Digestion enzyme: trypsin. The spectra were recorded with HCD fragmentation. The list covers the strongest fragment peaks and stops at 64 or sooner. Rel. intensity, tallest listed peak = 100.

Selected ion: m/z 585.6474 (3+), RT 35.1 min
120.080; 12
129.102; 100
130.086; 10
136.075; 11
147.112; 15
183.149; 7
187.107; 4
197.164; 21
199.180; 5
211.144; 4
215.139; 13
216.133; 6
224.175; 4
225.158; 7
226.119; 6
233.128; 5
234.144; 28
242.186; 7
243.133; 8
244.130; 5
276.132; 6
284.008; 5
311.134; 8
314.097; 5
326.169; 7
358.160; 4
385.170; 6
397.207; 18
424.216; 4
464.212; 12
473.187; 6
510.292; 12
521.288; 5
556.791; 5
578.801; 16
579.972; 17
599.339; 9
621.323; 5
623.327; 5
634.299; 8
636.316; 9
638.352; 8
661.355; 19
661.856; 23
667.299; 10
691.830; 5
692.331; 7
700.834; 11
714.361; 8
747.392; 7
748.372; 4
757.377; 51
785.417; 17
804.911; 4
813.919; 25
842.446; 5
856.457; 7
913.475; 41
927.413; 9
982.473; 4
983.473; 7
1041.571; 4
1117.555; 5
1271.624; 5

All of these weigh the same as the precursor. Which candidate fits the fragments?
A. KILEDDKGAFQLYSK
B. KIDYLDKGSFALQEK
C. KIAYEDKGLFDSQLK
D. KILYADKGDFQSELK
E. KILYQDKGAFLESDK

Candidate A. Series b and y, matched ions: 21 for A, 5 for B, 6 for C, 7 for D and 7 for E.

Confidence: very high
Identified fragments:
immonium F 120.080
y1-H2O 129.102
y1-NH3 130.086
immonium Y 136.075
y1 147.112
internal LE-CO 215.139
y2-H2O 216.133
b2-H2O 224.175
b2-NH3 225.158
y2 234.144
b2 242.186
internal LE 243.133
internal DK 244.130
internal FQ 276.132
internal LED 358.160
y3 397.207
internal LEDD 473.187
y4 510.292
y9 2+ 521.288
y10 2+ 578.801
p-NH3 3+ 579.972
b5 599.339
y5-NH3 621.323
b11 2+ 623.327
y11 2+ 636.316
y5 638.352
y12-H2O 2+ 691.830
y12-H2O 2+ iso1 692.331
y12 2+ 700.834
b6 714.361
y13-H2O 2+ 748.372
y13 2+ 757.377
y6 785.417
b14 2+ 804.911
y14 2+ 813.919
y7 856.457
y8 913.475
y9 1041.571
y11 1271.624